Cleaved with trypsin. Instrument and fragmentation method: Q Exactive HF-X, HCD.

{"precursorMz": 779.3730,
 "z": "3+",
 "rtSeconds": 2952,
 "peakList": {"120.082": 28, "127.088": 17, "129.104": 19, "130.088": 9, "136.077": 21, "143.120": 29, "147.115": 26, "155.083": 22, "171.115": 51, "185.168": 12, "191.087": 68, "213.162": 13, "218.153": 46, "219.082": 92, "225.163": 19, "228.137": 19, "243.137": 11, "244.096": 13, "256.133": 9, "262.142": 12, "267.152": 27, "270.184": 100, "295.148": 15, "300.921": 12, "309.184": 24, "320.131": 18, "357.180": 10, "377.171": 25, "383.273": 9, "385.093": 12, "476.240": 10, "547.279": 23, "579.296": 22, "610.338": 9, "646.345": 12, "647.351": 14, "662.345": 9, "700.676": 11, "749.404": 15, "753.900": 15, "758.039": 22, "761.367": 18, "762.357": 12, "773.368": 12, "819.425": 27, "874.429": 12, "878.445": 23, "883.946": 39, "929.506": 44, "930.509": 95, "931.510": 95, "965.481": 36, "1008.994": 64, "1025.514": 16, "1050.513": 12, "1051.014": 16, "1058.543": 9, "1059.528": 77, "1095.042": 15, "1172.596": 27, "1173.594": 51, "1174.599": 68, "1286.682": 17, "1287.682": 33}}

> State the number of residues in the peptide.
It contains 20 residues.

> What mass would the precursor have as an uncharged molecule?
Subtract 1.00728 from the m/z and multiply the result by 3: 2335.097 Da.

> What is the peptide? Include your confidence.
M[Oxidation]ATSYEMTYIVRPDLESDAK
Reliability: high

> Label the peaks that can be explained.
147.12 [y1]; 218.15 [y2]; 662.35 [y6]; 874.43 [y8]; 753.90 [y13++]; 819.43 [y14++]; 883.95 [y15++]; 965.48 [y16++]; 1008.99 [y17++]; 1059.53 [y18++]; 1095.04 [y19++]; 219.08 [b2]; 320.13 [b3]; 129.10 [y1-H2O]; 130.09 [y1-NH3]; 1050.51 [y18-H2O++]; 1051.01 [y18-NH3++]; 155.08 [b2-CH4SO]; 256.13 [b3-CH4SO]; 191.09 [a2]; 758.04 [prec-CH4SO+++]; 773.37 [prec-H2O+++]; 136.08 [imm. Y]
Probably mixed in: GIVLNEPSVVAVDDK, 2+, precursor 777.93. Ions: 171.12 [b2]; 262.14 [y2]; 270.18 [b3]; 377.17 [y3]; 383.27 [b4]; 476.24 [y4]; 547.28 [y5]; 646.35 [y6]; 929.51 [y9]; 1058.54 [y10]; 1172.60 [y11]